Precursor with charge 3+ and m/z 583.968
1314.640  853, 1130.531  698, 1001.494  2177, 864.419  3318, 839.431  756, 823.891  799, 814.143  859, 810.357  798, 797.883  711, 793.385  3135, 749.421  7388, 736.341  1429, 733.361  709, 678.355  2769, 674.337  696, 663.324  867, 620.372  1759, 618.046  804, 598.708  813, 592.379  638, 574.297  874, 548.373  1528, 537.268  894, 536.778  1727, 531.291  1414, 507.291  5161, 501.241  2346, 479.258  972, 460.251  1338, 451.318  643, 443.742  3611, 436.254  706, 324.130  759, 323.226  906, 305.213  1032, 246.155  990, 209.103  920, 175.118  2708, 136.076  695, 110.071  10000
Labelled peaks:
immonium H	110.07
y1	175.12
internal-HA	209.10
whole tag	305.21
internal-HAD	324.13
b1	436.25
b5(2+)	443.74
y4	460.25
b6(2+)	479.26
y9(2+)	501.24
b2	507.29
y5	531.29
b7(2+)	536.78
a3	592.38
b3	620.37
b10(2+)	674.34
y6	678.36
b4	749.42
y7	793.39
y8	864.42
y10	1130.53
y12	1314.64
Candidate peptides:
* [TMTpro]-MAIEHADFAGVER (prob. 99%)
Modifications: a TMTpro tag on the N-terminus | Theoretical neutral mass: 1748.8840 Da | Bond coverage: 11 of 12 | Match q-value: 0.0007 | Source protein: T-complex protein 1 subunit beta (CCT2, P78371) | Organism: Homo sapiens | Termini: one end was not made by the enzyme | Stretches of unproven order: V11-E12

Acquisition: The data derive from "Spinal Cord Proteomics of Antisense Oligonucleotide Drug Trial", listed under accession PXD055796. In terms of species, the sample is from Homo sapiens. The sample: run type: fraction series; material: spinal cord tissue; extract: high-pH reversed-phase peptide fraction; fraction: 60. The protein sample was treated with trypsin for digestion. MS instrument: Orbitrap Astral | fragmentation: HCD.